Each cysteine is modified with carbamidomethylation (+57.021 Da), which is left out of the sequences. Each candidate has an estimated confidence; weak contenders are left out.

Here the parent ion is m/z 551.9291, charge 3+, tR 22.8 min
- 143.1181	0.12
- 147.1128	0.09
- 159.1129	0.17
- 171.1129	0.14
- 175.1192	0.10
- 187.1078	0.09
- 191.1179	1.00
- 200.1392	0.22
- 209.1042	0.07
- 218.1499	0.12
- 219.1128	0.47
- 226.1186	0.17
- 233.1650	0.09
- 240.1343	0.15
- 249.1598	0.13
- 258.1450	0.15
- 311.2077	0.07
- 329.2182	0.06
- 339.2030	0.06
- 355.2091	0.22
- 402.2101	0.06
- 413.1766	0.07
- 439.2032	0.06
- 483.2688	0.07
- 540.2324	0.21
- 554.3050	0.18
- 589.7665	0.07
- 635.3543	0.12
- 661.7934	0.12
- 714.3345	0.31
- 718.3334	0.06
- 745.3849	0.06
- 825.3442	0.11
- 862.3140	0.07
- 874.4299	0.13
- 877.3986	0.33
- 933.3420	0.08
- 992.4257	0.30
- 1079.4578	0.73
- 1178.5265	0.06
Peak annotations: internal LG-CO = 143.12 | y1 = 147.11 | internal SV-CO = 159.11 | internal LG = 171.11 | internal SV = 187.11 | a2 = 191.12 | y2-H2O = 200.14 | internal HA = 209.10 | y2 = 218.15 | b2 = 219.11 | internal LGS-H2O = 240.13 | internal LGS = 258.15 | y3 = 355.21 | y7 2+ = 439.20 | y4 = 483.27 | y9 2+ = 540.23 | y5 = 554.31 | y10 2+ = 589.77 | y12 2+ = 661.79 | y6 = 714.33 | y13 2+ = 718.33 | y7 = 877.40 | y8 = 992.43 | y9 = 1079.46 | y10 = 1178.53
Shortlist: {"AFLGSVSDYCAQHAK": "99%"}
PTMs: only the fixed ones
Formula: C72H108N20O23S
Calculated monoisotopic mass: 1652.7617 Da
Precursor error: +2.3 ppm
Bond coverage: 12 of 14
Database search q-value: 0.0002
Measured neutral mass: 1652.765 Da
Residues the ladder does not order: A1-F2, G4-S5

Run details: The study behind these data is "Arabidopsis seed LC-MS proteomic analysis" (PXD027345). Organism of origin: Arabidopsis thaliana. The sample: strain: Columbia-0; material: germinating seeds; genotype: wild type; extract: total protein, chloroform/methanol precipitation, tryptic digest. The sample was digested using trypsin. Instrument used: Q Exactive HF. Fragmentation used: HCD.